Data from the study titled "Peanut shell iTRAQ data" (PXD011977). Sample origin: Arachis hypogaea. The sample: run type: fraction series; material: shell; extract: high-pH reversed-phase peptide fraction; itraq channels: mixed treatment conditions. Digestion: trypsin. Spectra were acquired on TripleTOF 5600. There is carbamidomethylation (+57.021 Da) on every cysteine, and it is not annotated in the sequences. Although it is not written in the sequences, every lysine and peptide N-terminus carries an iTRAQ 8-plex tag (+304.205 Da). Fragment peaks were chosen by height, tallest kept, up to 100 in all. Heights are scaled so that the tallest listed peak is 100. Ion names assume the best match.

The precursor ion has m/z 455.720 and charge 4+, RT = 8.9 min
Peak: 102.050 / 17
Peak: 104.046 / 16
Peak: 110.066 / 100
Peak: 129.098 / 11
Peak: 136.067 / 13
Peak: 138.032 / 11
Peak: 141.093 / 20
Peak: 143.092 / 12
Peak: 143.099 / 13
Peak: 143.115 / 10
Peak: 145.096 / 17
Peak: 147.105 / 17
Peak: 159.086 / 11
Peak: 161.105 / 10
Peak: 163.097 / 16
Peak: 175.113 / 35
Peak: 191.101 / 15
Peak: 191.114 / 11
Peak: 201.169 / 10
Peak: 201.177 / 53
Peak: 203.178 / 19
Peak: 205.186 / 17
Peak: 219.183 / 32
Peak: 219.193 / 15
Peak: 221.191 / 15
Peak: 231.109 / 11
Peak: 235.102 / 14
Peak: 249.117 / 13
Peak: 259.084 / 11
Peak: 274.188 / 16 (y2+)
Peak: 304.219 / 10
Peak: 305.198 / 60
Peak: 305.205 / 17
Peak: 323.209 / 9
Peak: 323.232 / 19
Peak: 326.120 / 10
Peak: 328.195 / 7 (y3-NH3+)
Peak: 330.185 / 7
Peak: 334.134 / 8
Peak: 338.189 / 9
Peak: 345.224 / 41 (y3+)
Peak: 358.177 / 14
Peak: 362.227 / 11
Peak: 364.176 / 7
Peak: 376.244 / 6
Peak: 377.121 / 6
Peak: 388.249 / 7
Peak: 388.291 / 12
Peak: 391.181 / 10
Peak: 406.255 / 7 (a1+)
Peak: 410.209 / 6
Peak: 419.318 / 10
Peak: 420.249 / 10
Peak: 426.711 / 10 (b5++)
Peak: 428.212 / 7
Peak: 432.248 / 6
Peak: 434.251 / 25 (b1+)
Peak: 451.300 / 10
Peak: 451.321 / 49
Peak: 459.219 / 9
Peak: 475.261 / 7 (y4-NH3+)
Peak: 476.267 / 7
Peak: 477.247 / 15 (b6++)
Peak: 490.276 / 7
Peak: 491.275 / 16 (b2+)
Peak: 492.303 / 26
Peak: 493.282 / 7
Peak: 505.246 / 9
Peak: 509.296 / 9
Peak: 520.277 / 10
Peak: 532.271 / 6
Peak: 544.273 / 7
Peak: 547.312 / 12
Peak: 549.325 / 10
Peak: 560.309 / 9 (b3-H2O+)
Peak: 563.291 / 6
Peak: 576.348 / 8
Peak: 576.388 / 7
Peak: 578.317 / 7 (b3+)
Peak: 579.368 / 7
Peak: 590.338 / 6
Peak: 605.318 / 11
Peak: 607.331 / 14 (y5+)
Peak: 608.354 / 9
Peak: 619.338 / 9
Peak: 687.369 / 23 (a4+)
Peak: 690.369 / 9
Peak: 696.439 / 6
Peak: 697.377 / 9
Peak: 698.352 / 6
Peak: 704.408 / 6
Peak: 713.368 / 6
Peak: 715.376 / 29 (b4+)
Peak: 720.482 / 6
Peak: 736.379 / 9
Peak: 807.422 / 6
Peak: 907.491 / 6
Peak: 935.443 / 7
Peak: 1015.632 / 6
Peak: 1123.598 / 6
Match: EGSHHTMEDFAVR, 0.90
Modified residues: only the fixed ones
Theoretical neutral mass: 1818.8626 Da
Explained intensity: 16%
Measured neutral mass: 1818.851 Da
Residues whose order the peaks leave open: M7-E8, D9-F10, V12-R13